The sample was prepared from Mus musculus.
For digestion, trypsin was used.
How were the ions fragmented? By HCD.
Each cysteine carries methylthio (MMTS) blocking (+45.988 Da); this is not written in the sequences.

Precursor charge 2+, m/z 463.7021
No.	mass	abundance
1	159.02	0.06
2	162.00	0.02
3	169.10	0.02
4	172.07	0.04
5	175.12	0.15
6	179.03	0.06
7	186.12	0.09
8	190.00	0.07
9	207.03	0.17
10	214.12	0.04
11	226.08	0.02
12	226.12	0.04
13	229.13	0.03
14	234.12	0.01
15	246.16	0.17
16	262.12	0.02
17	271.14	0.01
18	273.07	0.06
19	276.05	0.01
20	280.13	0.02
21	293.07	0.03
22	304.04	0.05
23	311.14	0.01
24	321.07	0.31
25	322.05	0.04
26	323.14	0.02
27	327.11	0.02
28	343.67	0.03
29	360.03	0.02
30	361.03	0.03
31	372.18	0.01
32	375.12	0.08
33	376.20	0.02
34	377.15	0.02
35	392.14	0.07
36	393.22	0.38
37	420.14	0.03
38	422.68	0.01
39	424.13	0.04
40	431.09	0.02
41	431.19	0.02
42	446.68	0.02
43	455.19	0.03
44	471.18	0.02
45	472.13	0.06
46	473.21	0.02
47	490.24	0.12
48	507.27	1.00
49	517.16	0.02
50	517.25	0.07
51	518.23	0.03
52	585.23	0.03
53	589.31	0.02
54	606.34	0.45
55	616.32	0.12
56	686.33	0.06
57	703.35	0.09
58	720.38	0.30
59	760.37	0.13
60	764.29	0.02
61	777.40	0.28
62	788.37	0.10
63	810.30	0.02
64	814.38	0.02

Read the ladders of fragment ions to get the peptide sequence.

The precursor, m/z 463.7021 with charge state 2+, has neutral mass 925.390 Da.

Reading from the C-terminal end, the y series starts at water plus a proton (19.018):
y1 175.12: +156.10 = R
y2 246.16: +71.04 = A
y3 393.22: +147.06 = F
y4 507.27: +114.05 = N
y5 606.34: +99.07 = V
y6 720.38: +114.04 = N
y7 777.40: +57.02 = G
End of the y ladder to MH+: 149.00 = C(+45.99)

In the b series, reading runs from the N-terminus and begins at a proton (1.007):
b2 207.03: +206.02 = maybe C(+45.99) + G; order not shown
b3 321.07: +114.04 = N
b4 420.14: +99.07 = V

The assignment is CGNVNFAR, and calculation gives its mass as 925.390 Da.

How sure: 0.99
What each peak is: 172.07 (int GN), 175.12 (y1+), 179.03 (a2+), 186.12 (int NV-CO), 207.03 (b2+), 214.12 (int NV), 229.13 (y2-NH3+), 234.12 (int NF-CO), 246.16 (y2+), 262.12 (int NF), 271.14 (int GNV), 293.07 (a3+), 304.04 (b3-NH3+), 321.07 (b3+), 376.20 (y3-NH3+), 392.14 (a4+), 393.22 (y3+), 420.14 (b4+), 455.19 (p-NH3++), 490.24 (y4-NH3+), 507.27 (y4+), 517.16 (b5-NH3+), 589.31 (y5-NH3+), 606.34 (y5+), 703.35 (y6-NH3+), 720.38 (y6+), 760.37 (y7-NH3+), 777.40 (y7+)